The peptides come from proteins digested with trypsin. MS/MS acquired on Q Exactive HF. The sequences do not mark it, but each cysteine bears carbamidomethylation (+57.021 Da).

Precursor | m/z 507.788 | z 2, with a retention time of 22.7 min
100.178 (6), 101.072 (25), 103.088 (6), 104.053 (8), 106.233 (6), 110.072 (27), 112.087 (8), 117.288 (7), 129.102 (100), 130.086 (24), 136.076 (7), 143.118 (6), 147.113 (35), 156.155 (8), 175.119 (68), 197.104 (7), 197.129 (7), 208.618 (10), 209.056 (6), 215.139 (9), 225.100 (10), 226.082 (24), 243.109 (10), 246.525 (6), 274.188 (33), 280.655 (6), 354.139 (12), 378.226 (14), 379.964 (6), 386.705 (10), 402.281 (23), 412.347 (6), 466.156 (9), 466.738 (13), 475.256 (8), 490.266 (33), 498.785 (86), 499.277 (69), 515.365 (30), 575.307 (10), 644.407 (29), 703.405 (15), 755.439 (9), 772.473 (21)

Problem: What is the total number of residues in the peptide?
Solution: 8 amino acid residues.

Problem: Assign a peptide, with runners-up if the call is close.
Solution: QNQELKVR (0.99)

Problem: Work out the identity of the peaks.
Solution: {"precursor-18(2+)": 498.785, "precursor-17(2+)": 499.277, "y1": 175.119, "y2": 274.188, "y4": 515.365, "y5": 644.407, "a1": 101.072, "b2-17": 226.082, "y3": 402.281, "y6": 772.473, "y6-17(2+)": 378.226, "b3-17": 354.139, "b2-18": 225.100, "b2": 243.109, "y6-17": 755.439, "imm R-17": 112.087}

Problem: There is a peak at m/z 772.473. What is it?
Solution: m/z: 772.473 | Ion: y6 | Description: the last 6 residues (QELKVR), charge 1+

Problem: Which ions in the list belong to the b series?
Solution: b2.

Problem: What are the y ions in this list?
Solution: y1, y2, y3, y4, y5 and y6.

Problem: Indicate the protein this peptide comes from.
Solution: Complement C3 (C3, P01024), residues 856 to 863.